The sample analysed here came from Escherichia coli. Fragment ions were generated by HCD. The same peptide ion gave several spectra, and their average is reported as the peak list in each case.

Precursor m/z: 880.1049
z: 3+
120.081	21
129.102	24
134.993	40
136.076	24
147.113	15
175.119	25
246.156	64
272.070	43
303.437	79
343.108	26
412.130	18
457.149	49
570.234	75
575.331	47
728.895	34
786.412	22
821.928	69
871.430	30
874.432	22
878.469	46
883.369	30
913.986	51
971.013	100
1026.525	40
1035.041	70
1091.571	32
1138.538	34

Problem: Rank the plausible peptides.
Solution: {"Q(-17.03)C(+57.02)ANLQNAIADAEQRGELALKDAR": 0.99}

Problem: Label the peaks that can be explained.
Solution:
y1	175.12
y2	246.16
b2	272.07
b3	343.11
b4	457.15
b5	570.23
y13++	728.90
y14++	786.41
y15++	821.93
p-NH3+++	874.43
y16++	878.47
b8	883.37
y17++	913.99
y18++	971.01
y19-NH3++	1026.53
y19++	1035.04
y20++	1091.57